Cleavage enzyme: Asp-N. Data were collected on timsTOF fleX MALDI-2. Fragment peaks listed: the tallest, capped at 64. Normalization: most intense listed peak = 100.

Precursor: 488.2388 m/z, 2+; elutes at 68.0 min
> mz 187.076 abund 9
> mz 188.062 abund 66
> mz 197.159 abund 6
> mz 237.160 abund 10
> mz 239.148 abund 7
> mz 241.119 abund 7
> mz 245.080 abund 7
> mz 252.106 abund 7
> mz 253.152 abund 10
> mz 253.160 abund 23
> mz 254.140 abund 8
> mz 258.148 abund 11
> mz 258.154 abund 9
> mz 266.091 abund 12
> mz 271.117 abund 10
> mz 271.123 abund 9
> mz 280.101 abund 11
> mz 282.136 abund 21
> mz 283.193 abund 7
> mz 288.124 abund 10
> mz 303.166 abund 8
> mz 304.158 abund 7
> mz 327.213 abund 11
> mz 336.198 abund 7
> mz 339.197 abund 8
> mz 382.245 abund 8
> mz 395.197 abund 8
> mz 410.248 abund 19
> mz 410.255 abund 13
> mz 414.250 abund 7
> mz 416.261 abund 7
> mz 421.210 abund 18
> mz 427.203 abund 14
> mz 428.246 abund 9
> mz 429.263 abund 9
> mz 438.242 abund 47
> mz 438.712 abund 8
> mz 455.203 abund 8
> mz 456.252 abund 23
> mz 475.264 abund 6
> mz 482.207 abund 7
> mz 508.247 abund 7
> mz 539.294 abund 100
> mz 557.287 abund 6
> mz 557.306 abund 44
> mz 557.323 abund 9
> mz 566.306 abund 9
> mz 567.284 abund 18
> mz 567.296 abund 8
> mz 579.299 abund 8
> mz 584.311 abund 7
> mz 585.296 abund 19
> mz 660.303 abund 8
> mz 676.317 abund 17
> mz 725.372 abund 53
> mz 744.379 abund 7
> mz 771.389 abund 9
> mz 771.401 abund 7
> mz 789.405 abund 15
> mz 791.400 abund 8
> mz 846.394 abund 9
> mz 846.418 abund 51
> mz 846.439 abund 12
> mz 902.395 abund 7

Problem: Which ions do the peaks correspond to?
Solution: y4 at 676.317, y5 +I at 789.405, y5²⁺ at 395.197, y6 +G at 846.418, b4 at 456.252, b5 +E at 585.296, b6 +W at 771.389, b4-H2O at 438.242, b5-H2O at 567.284, internal-GIR at 327.213

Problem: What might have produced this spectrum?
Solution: EGIREWW
ID confidence: 99%

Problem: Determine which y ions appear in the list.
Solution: y4, y5 and y6.

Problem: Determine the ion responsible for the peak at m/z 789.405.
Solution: At m/z 789.405 the ion is y5, which denotes the last 5 residues (IREWW), charge 1+.

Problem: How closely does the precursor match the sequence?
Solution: The theoretical m/z is 488.2378, which gives an error of +2.1 ppm.

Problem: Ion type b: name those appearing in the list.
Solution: b4, b5 and b6.